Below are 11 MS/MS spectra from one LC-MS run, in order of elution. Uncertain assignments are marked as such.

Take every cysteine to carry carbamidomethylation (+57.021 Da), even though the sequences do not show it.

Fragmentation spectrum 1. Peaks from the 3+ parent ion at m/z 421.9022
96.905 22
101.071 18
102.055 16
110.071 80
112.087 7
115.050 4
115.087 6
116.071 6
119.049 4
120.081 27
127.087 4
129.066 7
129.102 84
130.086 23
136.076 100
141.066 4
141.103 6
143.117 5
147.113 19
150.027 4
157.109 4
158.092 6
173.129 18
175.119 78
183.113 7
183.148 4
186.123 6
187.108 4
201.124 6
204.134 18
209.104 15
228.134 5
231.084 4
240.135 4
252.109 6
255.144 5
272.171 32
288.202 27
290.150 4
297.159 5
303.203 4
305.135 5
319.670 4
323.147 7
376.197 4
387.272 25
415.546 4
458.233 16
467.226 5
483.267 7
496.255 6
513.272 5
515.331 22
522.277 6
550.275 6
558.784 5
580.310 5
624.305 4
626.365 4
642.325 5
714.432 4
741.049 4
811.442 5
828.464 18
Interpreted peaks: none
Suggested sequence: unassigned

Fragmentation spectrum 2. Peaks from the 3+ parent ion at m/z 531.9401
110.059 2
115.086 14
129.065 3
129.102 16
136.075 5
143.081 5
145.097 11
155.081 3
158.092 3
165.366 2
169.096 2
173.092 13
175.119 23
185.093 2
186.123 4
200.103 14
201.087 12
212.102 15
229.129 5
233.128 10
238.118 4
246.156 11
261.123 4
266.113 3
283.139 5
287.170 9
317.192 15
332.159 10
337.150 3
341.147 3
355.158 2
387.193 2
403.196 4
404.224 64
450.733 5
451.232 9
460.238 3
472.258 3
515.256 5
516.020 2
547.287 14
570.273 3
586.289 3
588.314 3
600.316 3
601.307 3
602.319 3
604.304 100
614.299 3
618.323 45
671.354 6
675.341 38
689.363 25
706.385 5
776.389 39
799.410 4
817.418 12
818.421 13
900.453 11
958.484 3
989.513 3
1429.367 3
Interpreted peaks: none
Suggested sequence: not identified
Seems to contain ions of: KGTPYAAQTAAESAAR [z=3] - 175.119 -> y1, 186.123 -> b2, 246.156 -> y2, 287.170 -> b3, 317.192 -> y3, 404.224 -> y4, 547.287 -> b5, 604.304 -> y6, 618.323 -> b6, 675.341 -> y7, 689.363 -> b7, 776.389 -> y8, 817.418 -> b8

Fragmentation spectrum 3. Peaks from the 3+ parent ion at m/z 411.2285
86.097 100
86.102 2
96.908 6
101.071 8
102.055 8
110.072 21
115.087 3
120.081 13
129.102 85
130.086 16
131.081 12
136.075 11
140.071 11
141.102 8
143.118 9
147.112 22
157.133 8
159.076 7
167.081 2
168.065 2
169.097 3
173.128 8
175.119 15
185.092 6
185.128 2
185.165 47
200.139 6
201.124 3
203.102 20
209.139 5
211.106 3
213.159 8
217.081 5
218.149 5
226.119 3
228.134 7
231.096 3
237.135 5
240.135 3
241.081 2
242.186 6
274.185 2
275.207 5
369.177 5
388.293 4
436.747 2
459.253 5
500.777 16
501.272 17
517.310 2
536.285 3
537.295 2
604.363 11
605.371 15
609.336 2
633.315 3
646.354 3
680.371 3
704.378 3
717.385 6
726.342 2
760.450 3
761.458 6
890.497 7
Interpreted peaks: none
Suggested sequence: unknown

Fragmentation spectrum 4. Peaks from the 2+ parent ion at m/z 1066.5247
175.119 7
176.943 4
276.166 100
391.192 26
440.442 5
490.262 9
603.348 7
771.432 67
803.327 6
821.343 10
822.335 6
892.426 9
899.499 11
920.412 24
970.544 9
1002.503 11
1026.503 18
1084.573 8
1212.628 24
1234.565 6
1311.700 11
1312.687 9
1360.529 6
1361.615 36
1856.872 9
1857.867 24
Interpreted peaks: 175.119 -> y1, 276.166 -> y2, 391.192 -> y3, 490.262 -> y4, 603.348 -> y5, 771.432 -> y7, 899.499 -> y8, 970.544 -> y9, 1084.573 -> y10, 1212.628 -> y11, 1311.700 -> y12, 821.343 -> b8, 920.412 -> b9, 1361.615 -> b13, 1856.872 -> b18, 803.327 -> b8-H2O
Suggested sequence: YSTTGSSHVQNAQPALVDTR, very strong, 99%

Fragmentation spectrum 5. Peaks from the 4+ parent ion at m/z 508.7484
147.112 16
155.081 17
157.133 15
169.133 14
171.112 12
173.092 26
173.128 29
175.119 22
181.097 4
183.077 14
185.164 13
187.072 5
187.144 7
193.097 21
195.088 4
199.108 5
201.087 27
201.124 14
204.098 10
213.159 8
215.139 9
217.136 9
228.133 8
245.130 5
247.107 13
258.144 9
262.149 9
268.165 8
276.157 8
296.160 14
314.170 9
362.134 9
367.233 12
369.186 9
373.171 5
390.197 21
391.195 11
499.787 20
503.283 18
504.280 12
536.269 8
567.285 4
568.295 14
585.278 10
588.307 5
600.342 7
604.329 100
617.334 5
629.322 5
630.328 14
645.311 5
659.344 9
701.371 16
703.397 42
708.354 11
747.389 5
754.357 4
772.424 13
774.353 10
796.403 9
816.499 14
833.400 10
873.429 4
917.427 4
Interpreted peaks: none
Suggested sequence: unknown

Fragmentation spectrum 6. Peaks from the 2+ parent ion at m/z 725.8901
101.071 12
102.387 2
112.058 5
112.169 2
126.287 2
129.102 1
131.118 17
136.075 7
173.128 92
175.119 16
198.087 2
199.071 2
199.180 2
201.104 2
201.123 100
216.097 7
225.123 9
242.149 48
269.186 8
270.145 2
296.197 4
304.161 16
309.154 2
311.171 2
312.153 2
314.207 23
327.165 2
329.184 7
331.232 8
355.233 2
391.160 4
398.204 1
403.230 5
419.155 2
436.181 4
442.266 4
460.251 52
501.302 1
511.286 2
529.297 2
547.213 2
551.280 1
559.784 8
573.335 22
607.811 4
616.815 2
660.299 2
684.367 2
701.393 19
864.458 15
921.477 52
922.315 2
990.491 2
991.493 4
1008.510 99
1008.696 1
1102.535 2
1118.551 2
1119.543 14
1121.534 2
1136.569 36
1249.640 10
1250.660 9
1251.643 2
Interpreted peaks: none
Suggested sequence: no reliable match

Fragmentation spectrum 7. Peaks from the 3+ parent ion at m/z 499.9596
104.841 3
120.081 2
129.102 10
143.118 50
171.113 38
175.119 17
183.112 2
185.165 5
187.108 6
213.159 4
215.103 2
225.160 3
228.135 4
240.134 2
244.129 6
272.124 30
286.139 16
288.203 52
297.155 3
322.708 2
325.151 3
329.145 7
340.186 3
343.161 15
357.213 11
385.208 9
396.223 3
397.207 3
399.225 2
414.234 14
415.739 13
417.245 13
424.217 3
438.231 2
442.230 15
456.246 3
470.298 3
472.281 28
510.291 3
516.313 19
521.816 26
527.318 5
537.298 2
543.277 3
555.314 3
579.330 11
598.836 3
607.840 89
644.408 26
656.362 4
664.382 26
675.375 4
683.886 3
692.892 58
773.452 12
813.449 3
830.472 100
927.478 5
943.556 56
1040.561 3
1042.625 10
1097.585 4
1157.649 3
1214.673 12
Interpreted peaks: 175.119 -> y1, 288.203 -> y2, 1157.649 -> y10, 579.330 -> y10^2, 692.892 -> y12^2, 228.135 -> b2, 527.318 -> b5, 656.362 -> b6, 1040.561 -> b9, 683.886 -> y12-H2O^2, 510.291 -> b5-NH3
Suggested sequence: LNLSVEQKQAVLR, weak, 40%

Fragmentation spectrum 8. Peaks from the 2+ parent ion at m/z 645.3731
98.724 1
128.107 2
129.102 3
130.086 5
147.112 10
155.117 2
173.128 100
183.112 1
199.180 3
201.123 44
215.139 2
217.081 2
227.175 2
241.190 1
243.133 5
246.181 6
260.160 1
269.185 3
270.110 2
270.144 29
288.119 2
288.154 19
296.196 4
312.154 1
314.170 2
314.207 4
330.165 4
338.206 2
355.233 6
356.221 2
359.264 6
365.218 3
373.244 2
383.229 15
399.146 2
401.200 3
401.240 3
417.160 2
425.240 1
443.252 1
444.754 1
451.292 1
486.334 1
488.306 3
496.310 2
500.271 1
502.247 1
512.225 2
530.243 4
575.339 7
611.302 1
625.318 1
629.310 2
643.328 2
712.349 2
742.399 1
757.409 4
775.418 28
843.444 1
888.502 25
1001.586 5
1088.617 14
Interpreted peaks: none
Suggested sequence: unassigned
Seems to contain ions of: SLSLLEASELVK [z=2] - 147.112 -> y1, 201.123 -> b2, 246.181 -> y2, 288.154 -> b3, 359.264 -> y3, 401.240 -> b4, 488.306 -> y4, 575.339 -> y5, 775.418 -> y7, 888.502 -> y8, 1001.586 -> y9, 1088.617 -> y10

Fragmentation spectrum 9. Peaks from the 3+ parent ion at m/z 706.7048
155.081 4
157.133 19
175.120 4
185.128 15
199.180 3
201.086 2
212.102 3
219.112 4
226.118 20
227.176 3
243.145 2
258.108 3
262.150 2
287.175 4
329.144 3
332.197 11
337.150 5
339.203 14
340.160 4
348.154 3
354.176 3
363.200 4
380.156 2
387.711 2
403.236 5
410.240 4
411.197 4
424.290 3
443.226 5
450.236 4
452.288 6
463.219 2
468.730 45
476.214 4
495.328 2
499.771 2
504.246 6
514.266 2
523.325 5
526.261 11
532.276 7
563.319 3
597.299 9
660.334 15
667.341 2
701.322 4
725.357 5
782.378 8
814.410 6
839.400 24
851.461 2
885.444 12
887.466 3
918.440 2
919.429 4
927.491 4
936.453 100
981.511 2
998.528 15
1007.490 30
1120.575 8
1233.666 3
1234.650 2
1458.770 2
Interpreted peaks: none
Suggested sequence: unassigned

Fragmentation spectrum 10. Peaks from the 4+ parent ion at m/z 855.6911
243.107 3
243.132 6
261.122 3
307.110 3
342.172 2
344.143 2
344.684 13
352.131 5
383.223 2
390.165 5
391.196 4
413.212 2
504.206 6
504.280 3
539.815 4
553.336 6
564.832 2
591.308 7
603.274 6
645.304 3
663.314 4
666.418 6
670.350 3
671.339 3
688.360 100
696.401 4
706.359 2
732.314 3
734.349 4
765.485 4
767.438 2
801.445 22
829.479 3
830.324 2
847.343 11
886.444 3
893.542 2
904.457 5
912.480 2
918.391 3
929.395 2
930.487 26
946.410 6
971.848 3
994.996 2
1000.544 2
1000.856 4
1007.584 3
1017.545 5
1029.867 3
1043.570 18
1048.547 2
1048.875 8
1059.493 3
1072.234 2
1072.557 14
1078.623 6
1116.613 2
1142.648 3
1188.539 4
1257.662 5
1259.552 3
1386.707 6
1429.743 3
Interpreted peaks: none
Suggested sequence: unidentified

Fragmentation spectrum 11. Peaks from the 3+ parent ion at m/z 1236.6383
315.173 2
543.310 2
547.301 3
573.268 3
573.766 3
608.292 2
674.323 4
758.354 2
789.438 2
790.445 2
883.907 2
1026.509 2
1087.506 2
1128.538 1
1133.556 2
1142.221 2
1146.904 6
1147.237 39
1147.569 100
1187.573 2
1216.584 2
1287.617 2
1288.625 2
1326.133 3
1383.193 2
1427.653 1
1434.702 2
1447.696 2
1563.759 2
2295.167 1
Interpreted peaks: none
Suggested sequence: no confident match

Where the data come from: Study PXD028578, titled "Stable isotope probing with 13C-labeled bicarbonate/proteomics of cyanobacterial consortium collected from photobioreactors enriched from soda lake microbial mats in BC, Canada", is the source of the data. Conditions of this sample: organism: cyanobacterial consortium (Candidatus Phormidium alkaliphilum with heterotrophic bacteria); material: cell pellet; treatment: 13C-bicarbonate (2% 13C); setting: stirred photobioreactor, 16:8 h light:dark. The digest was prepared with trypsin. Recorded with HCD fragmentation (instrument: Q Exactive).